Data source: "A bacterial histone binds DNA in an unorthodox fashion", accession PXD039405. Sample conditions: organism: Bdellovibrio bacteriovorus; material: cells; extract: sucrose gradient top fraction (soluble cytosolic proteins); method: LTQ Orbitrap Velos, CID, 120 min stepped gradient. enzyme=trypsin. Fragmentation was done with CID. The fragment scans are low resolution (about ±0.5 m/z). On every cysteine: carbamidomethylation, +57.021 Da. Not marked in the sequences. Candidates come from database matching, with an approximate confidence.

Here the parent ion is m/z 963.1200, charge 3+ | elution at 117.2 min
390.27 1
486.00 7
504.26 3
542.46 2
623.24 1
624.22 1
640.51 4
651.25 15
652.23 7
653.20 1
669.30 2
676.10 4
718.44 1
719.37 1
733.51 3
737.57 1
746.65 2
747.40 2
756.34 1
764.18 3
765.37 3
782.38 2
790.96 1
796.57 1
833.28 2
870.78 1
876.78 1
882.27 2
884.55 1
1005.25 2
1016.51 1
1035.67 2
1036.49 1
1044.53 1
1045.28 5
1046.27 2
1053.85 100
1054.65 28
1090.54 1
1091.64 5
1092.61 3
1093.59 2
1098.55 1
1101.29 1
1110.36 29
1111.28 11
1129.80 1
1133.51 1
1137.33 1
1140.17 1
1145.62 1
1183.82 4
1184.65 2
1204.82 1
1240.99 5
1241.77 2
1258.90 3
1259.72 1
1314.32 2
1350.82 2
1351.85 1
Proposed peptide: EMM[Oxidation]NFLPSNNLDDAPVLPTNDRPDR, 65% / EM[Oxidation]MNFLPSNNLDDAPVLPTNDRPDR, 30%
Positional isomers that this scan does not fully resolve.
Protein: Propionyl-CoA carboxylase beta chain (B9G79_00430, A0A1Z3N3T2)
Position in protein: 248-272
Neutral mass: 2886.338 Da
Matched peaks under the best match: 486.00 y8++; 504.26 b4-H2O; 542.46 y9++; 651.25 b5-H2O; 669.30 b5; 676.10 y12++; 733.51 y13++; 782.38 b6; 1005.25 y18++; 1053.85 y19++; 1110.36 y20++; 1183.82 y21++; 1240.99 y22++; 1350.82 y12; 1351.85 y12 isotope